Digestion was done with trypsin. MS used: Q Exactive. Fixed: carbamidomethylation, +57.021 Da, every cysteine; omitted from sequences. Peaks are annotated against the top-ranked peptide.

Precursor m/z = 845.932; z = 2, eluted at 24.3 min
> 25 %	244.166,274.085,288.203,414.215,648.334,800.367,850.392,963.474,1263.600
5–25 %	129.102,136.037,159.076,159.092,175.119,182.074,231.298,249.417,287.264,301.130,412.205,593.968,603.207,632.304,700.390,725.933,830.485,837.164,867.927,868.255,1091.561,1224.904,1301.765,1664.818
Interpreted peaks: 175.119 y1 +R; 288.203 y2 +L; 648.334 y6; 850.392 y8 +SD; 963.474 y9 +L; 1263.600 y11 +YH; 632.304 y11++; 301.130 int YH; 414.215 int IYH; 159.092 imm. W
Ranked matches: {"KWIYHLSDGSTDLR": "good, 90%"}
Theoretical neutral mass: 1689.8475 Da
Bond coverage: 6 of 13
Residues whose order the peaks leave open: K1-I3, Y4-H5, S7-D8, G9-D12